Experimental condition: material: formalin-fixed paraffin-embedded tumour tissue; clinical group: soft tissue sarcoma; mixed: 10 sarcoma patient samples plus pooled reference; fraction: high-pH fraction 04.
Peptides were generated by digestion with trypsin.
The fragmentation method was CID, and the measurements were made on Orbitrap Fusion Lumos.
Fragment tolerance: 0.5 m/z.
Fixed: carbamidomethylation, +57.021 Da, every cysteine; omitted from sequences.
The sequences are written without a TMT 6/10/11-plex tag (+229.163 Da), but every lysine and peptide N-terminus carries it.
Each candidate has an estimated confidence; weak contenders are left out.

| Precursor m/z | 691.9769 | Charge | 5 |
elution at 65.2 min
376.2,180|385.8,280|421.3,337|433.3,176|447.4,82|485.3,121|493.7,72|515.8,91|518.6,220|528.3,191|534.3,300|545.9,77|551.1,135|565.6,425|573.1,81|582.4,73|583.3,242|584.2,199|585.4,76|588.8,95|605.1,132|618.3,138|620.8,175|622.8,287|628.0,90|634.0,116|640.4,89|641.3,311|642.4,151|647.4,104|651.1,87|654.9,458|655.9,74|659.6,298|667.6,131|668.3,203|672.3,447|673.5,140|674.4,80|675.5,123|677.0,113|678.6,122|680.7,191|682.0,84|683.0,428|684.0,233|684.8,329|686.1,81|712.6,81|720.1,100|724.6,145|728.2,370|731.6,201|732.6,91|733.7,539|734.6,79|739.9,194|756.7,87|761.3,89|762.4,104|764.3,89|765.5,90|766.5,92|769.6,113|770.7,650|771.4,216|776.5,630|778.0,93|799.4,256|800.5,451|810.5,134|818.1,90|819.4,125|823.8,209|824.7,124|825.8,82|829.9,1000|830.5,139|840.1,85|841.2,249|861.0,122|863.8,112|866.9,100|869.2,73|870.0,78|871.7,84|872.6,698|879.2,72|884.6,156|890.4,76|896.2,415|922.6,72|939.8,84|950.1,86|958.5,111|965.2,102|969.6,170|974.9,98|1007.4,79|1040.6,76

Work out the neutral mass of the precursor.
The m/z less the proton mass (1.00728), all multiplied by 5, is 3454.848 Da.

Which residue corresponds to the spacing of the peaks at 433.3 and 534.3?
Gap 101.0: threonine (T), residue mass 101.0.

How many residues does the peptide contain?
The peptide has 24 residues.

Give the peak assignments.
376.2 -> y1 +K, 433.3 -> y2 +G, 534.3 -> y3 +T, 647.4 -> y4 +I, 762.4 -> y5 +D, 776.5 -> y16 3+, 829.9 -> y17 3+ +C, 872.6 -> y18 3+ +Q, 896.2 -> y19 3+ +A, 528.3 -> b3 +VAQ, 641.3 -> b4 +L, 969.6 -> b7 +EAQ, 642.4 -> b4 isotope

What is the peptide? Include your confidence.
VAQLEAQCQEPCKDTVQIHDITGK
Confidence: 0.99

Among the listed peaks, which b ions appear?
b3, b4 and b7.

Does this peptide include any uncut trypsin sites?
The number of missed sites is 1: after K13.